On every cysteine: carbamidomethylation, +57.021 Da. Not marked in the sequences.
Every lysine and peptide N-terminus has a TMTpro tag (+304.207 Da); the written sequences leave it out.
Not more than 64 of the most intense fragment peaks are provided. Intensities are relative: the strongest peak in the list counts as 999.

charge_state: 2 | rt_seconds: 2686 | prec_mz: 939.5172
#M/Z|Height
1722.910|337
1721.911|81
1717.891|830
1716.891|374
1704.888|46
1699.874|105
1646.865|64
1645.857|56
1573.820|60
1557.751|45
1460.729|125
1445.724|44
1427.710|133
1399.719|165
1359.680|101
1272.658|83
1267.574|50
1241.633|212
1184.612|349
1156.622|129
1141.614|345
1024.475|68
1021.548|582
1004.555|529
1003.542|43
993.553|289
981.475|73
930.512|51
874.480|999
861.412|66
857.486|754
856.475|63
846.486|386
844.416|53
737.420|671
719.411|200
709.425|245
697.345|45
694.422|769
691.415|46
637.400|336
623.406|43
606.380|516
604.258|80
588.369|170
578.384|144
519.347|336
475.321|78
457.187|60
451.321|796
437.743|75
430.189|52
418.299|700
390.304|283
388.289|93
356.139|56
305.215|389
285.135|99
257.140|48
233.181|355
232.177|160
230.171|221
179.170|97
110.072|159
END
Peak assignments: y1 +K at 451.321; y2 +W at 637.400; y3 +G at 694.422; y4 +Y at 857.486; y5 +F at 1004.555; y6 +H at 1141.614; y7 +M at 1272.658; y8 +S at 1359.680; y9 +T at 1460.729; b1 +L at 418.299; b2 +T at 519.347; b3 +S at 606.380; b4 +M at 737.420; b5 +H at 874.480; b5++ at 437.743; b6 +F at 1021.548; b7 +Y at 1184.612; b8 +G at 1241.633; b9 +W at 1427.710; b3-H2O at 588.369; b4-H2O at 719.411; b5-H2O at 856.475; b6-H2O at 1003.542; a1 at 390.304; a3 at 578.384; a4 at 709.425; a5 at 846.486; a6 at 993.553; a7 at 1156.622; a9 at 1399.719; p-H2O++ at 930.512; HF-CO internal at 257.140; HF internal at 285.135; SMH internal at 356.139; TSMH internal at 457.187; imm. H at 110.072; intact tag at 305.215
Call: LTSMHFYGWK 99%
Monoisotopic mass: 1877.0155 Da | Share of listed intensity explained: 76% | Bond coverage: 9 of 9 | Protein: Ribonucleoside-diphosphate reductase large subunit (RRM1, P23921) | Position in protein: 720-729 | Precursor neutral mass: 1877.020 Da | Order not shown by the fragments: none

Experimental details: The material is from Homo sapiens. The sample: material: cells; health: childhood B cell precursor acute lymphoblastic leukemia; extract: soluble protein after heat treatment; fraction: 56. Digestion of the proteins employed trypsin. Instrument used: Q Exactive HF. Fragmentation used: HCD.